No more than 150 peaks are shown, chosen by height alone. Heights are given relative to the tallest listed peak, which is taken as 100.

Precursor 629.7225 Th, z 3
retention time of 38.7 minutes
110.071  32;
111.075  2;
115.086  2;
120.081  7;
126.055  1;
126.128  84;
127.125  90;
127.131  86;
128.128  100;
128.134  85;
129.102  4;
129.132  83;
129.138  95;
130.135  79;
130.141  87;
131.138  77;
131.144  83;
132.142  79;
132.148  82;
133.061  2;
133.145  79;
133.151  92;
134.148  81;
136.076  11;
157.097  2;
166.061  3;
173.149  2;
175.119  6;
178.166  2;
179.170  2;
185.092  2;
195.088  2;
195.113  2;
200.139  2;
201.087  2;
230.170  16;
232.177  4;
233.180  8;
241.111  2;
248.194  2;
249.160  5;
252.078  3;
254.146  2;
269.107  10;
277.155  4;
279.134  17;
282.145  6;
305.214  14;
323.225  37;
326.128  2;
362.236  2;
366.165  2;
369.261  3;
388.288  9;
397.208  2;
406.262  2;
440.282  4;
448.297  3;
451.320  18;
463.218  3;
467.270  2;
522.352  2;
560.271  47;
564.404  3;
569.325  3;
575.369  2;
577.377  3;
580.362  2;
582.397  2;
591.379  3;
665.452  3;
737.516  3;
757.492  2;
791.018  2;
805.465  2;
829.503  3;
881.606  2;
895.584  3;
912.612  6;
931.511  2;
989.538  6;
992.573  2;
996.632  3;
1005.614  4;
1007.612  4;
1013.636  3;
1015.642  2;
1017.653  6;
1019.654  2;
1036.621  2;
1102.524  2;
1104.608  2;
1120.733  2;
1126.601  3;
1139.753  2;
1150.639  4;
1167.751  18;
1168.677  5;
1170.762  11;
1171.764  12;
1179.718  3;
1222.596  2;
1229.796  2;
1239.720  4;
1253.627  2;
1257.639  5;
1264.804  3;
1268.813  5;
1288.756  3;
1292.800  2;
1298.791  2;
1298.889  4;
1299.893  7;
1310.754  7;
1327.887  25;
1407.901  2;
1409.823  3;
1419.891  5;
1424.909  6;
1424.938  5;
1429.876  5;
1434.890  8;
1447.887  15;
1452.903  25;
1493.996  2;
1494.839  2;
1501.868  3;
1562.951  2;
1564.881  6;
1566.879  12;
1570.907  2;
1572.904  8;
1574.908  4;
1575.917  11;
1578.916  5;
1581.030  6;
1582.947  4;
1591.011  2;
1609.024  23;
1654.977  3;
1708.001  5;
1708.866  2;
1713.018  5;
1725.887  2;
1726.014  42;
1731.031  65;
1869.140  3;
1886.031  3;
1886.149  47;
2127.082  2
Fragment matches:
279.13: y2 +PY
366.17: y3 +S
463.22: y4 +P
560.27: y5 +P
992.57: y6 +K[TMTpro]
1150.64: y8 +GT
737.52: b1 +[TMTpro]-K[TMTpro]
369.26: b1^2
895.58: b3 +GT
448.30: b3^2
1327.89: b4 +K[TMTpro]
1424.94: b5 +P
1609.02: b7 +PS
1407.90: b5-NH3
1591.01: b7-H2O
1299.89: a4
1581.03: a7
136.08: imm Y
305.21: cleaved tag
126.13: tag reporter
127.13: tag reporter
127.13: tag reporter
128.13: tag reporter
128.13: tag reporter
129.13: tag reporter
129.14: tag reporter
130.14: tag reporter
130.14: tag reporter
131.14: tag reporter
131.14: tag reporter
132.14: tag reporter
132.15: tag reporter
133.15: tag reporter
133.15: tag reporter
134.15: tag reporter
Leading candidate: [TMTpro]-K[TMTpro]GTK[TMTpro]PPSPY
Match probability: 99%
Lower-ranked matches: none in contention
Formula: C69[13C]21H146N14[15N]6O22
Calculated mass: 1886.1447 Da
Share of listed intensity explained: 69%
Bond coverage: 6 of 8
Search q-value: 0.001
Protein's organism: Rattus norvegicus
Stretches of unproven order: G2-T3, P8-Y9

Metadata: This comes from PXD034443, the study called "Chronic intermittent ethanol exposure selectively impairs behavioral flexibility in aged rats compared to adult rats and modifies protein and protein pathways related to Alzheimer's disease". The sample is from Rattus norvegicus. Experimental condition: material: hippocampus; time: young adult (8 weeks old at start); tmt mix: ethanol gavage and water gavage rats; fraction: 19. Enzymatic digestion was performed using trypsin. What were the spectra measured on? Q Exactive HF.